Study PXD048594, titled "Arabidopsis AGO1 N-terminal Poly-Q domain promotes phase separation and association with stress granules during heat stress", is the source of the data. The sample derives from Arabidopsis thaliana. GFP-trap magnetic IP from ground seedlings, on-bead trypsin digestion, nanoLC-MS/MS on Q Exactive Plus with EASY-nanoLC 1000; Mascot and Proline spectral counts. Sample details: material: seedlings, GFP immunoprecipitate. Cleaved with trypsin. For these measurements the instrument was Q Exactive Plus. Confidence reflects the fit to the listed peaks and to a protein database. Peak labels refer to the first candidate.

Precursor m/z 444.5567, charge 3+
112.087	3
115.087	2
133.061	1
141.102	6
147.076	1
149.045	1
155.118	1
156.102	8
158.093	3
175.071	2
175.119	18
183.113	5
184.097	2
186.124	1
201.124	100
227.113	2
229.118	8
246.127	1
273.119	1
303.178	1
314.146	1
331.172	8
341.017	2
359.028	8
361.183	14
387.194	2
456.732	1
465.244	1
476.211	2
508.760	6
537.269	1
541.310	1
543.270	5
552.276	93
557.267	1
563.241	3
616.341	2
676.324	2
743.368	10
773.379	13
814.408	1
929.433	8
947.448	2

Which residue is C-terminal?
It is arginine (R).

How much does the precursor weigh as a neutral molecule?
1330.648 Da = 3 × (m/z − 1.00728).

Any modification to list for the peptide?
No modifications to list.

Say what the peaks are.
175.12 y1, 361.18 y3, 476.21 y4, 563.24 y5, 676.32 y6, 773.38 y7, 387.19 y7++, 465.24 y8++, 508.76 y9++, 552.28 y10++, 229.12 b2, 158.09 y1-NH3, 273.12 y2-NH3, 456.73 y8-NH3++, 543.27 y10-H2O++, 201.12 a2, 147.08 internal SS-CO, 175.07 internal SS, 331.17 internal SSR, 112.09 immonium R-NH3

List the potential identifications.
  DISSRPLSDADR 99%